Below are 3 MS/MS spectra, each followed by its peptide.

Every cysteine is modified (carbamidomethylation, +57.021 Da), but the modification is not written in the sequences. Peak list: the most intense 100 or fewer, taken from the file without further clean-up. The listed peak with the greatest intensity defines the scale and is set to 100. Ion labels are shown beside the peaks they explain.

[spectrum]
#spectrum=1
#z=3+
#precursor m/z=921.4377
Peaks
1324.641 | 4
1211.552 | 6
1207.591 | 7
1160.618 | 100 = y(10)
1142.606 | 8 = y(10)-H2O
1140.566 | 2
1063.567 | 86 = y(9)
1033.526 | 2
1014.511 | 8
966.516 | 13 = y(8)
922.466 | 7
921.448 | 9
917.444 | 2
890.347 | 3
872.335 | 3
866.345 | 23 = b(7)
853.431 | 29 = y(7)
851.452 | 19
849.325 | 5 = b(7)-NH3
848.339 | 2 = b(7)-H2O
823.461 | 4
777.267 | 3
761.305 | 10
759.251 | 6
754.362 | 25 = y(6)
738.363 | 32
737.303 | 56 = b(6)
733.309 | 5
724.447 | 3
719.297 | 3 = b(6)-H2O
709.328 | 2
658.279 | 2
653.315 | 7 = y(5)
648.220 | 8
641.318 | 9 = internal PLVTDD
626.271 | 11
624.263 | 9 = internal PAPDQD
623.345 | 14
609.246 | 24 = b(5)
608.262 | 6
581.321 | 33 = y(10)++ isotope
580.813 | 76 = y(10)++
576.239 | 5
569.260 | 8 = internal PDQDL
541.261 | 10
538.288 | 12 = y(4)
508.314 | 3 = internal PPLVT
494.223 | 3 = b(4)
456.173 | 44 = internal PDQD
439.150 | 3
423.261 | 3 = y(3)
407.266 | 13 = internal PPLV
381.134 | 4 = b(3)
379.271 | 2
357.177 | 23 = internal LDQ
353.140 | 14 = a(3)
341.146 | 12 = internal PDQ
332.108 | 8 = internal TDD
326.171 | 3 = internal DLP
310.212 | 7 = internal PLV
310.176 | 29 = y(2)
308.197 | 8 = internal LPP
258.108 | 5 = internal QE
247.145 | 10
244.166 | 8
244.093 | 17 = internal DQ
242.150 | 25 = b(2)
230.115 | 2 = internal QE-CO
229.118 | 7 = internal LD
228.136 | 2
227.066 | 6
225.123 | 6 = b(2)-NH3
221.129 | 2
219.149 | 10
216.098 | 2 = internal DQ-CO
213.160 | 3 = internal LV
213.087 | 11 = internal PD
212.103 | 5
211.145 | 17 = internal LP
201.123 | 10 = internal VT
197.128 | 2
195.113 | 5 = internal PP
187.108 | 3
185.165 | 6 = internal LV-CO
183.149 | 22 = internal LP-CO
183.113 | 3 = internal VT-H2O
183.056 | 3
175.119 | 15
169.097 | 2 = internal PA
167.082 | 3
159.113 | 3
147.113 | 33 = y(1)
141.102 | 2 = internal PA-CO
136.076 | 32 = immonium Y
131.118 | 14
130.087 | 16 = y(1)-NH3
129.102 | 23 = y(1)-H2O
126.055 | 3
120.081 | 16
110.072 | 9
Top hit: LQDLDQEPAPDQDLPPLVTDDIYK with an aluminium ion in place of three protons (+23.958 Da) (unlocalised) (prob. 0.90)
Protein: Fatty acid synthase (SFRICE_016610, A0A2H1WN88); Protein's organism: Spodoptera frugiperda

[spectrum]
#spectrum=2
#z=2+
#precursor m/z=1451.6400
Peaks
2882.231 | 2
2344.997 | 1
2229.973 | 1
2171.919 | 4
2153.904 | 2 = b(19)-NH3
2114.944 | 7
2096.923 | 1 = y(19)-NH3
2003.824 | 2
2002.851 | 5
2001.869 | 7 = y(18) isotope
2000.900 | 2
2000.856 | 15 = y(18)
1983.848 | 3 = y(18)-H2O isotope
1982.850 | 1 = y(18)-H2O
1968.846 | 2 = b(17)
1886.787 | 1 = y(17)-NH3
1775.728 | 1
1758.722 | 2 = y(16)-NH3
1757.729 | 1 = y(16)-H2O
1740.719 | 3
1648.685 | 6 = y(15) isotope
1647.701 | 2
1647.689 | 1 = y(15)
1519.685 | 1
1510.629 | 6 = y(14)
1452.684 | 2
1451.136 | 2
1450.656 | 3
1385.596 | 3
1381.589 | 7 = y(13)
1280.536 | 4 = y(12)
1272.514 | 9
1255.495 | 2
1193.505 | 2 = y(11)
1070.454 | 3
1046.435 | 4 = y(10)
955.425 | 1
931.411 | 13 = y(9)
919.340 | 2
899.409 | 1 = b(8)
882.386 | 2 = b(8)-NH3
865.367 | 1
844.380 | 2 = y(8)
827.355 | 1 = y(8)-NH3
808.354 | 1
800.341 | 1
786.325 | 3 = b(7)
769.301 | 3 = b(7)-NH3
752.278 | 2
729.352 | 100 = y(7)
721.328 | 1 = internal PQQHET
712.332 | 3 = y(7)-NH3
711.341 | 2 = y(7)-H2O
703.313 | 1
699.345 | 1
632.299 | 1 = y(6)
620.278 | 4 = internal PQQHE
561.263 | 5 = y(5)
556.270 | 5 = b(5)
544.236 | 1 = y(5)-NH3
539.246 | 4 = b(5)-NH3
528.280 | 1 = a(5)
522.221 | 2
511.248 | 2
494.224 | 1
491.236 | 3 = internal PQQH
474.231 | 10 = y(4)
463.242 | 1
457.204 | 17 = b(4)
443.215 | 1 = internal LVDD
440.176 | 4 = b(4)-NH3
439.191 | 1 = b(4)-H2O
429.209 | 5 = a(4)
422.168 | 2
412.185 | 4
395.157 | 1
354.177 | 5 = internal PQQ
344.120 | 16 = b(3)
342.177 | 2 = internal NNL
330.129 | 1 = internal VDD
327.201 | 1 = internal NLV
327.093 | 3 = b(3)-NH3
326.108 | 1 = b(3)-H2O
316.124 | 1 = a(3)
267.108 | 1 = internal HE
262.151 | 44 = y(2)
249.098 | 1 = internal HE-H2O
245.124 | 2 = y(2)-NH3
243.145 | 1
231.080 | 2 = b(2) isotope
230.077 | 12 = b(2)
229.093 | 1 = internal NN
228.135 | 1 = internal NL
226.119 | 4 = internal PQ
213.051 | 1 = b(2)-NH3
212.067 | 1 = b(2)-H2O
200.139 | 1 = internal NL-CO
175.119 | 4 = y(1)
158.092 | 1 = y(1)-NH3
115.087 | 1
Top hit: DNNLVDDIPQQHETSFDSDPASPDSR as its M+3 isotope (prob. 0.99)
Bonds covered: 20 of 25

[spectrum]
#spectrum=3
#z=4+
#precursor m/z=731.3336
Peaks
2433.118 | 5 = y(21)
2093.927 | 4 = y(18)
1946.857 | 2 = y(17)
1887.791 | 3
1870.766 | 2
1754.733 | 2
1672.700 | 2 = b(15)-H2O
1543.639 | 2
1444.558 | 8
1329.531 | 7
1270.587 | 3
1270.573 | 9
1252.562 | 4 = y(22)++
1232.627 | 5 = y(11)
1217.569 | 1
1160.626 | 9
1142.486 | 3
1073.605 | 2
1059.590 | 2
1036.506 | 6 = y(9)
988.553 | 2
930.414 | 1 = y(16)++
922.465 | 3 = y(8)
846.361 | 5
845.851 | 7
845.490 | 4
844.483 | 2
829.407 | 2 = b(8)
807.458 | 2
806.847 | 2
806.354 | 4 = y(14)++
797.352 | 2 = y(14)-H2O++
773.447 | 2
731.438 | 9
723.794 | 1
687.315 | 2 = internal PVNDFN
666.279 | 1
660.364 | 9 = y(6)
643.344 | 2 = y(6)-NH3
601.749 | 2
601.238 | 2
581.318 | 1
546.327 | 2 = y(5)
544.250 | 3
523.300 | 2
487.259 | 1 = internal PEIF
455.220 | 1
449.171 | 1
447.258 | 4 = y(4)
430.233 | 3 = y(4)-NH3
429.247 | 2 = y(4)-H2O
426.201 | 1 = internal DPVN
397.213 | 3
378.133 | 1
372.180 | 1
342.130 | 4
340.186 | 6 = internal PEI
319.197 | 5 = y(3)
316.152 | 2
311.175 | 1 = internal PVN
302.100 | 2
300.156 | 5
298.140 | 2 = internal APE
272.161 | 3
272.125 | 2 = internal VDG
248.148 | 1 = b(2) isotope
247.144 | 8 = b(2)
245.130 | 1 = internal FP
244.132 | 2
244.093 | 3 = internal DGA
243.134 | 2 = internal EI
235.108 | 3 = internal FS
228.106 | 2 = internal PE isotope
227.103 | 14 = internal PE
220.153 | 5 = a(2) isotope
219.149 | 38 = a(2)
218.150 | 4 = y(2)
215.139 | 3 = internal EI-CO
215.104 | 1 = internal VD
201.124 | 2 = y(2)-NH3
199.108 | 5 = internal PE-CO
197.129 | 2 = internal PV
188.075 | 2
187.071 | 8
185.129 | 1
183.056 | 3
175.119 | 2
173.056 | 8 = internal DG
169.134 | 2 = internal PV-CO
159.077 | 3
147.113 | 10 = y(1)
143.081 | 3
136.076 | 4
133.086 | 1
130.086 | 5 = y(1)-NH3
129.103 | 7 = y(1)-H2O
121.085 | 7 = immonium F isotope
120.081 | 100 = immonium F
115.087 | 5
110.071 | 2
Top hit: FVDGAPEIFSTFPEDPVNDFNVQTAK and a calcium ion in place of two protons (+37.947 Da), position not fixed by the fragments (prob. 0.90)

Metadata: Species listed for the study: Spodoptera frugiperda and Trichoplusia ni. For digestion, trypsin was used. The peak lists were processed by MaxQuant, which moves fragments of known charge to their 1+ m/z.